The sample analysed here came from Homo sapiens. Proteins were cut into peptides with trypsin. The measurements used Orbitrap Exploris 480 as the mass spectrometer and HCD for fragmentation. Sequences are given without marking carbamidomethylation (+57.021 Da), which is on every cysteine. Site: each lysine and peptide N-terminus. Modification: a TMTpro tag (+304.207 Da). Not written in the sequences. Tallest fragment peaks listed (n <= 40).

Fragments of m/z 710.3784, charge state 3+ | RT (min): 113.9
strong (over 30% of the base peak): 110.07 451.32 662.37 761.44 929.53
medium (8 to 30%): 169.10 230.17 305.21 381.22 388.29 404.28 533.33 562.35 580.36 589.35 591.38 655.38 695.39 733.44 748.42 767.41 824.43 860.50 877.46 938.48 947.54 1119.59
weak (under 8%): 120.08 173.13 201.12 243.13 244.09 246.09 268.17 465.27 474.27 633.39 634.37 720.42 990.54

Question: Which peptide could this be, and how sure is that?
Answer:
1) VEEVVSLMNEDEK	99%

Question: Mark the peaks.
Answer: 173.13 -> SL-CO internal, 201.12 -> SL internal, 244.09 -> NE internal, 246.09 -> MN internal, 305.21 -> cleaved tag, 404.28 -> b1, 451.32 -> y1, 533.33 -> b2, 562.35 -> y2-H2O, 580.36 -> y2, 634.37 -> a3, 662.37 -> b3, 695.39 -> y3, 733.44 -> a4, 761.44 -> b4, 824.43 -> y4, 860.50 -> b5, 929.53 -> b6-H2O, 938.48 -> y5, 947.54 -> b6
Apparently also in the isolation window: TLNDELEIIEGM[+15.9949]K, 3+, precursor 710.39. Ions: 633.39 -> b3, 655.38 -> y3, 748.42 -> b4, 877.46 -> b5, 990.54 -> b6, 1119.59 -> b7